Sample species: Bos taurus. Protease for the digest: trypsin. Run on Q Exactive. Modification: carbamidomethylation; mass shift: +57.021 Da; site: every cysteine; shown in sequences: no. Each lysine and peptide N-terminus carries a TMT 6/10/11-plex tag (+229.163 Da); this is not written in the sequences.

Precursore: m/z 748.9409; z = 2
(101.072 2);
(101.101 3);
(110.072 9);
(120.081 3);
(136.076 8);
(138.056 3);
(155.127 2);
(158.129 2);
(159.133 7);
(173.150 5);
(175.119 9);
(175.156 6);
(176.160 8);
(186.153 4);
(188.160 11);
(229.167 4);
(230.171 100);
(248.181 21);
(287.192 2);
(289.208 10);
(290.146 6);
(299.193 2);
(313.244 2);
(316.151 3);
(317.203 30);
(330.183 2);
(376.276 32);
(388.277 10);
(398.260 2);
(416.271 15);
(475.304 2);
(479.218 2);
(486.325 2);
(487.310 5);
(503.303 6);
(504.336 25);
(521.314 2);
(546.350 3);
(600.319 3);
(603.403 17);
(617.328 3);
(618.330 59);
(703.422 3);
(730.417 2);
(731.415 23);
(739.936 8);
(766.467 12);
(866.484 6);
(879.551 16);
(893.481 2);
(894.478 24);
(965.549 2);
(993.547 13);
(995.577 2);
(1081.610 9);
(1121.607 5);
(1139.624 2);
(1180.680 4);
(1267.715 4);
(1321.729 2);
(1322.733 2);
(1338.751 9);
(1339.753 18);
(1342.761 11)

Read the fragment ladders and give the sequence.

Precursor (2+) at m/z 748.9409: neutral mass 1495.867 Da.

y series, read from the C-terminus, starting from water plus a proton (19.018):
y1 376.276: +357.258 = K(+229.16)
y2 504.336: +128.060 = Q
y3 603.403: +99.067 = V
y4 766.467: +163.064 = Y
y5 879.551: +113.084 = L/I
y7 1081.610: +202.059 = a gap, perhaps A + M, or D + S
y8 1180.680: +99.070 = V
Intact peptide (MH+) less the final y ion: 316.19 = S with the terminal +229.16

From a start of one proton (1.007), the b ions read from the N-terminal end:
b1 317.203: +316.196 = S with the terminal +229.16
b2 416.271: +99.068 = V
b3 503.303: +87.032 = S
b4 618.330: +115.027 = D
b5 731.415: +113.085 = L/I
b6 894.478: +163.063 = Y
b7 993.547: +99.069 = V
b8 1121.607: +128.060 = Q
Spacing between the final b ion and MH+ minus water: 357.26 = K(+229.16)

The peptide assignment is SVSDLYVQK, for which the calculated mass is 1495.865 Da. Telling L from I takes more than these masses.

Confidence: almost certain, 99%
Fragment annotation: 101.07 immonium Q, 136.08 immonium Y, 230.17 whole tag, 289.21 a1, 316.15 int. SDL, 317.20 b1, 376.28 y1, 388.28 a2, 398.26 b2-H2O, 416.27 b2, 475.30 a3, 479.22 int. SDLY, 486.33 y2-H2O, 487.31 y2-NH3, 503.30 b3, 504.34 y2, 600.32 b4-H2O, 603.40 y3, 618.33 b4, 703.42 a5, 731.42 b5, 739.94 parent-H2O++, 766.47 y4, 866.48 a6, 879.55 y5, 894.48 b6, 965.55 a7, 993.55 b7, 1081.61 y7, 1121.61 b8, 1180.68 y8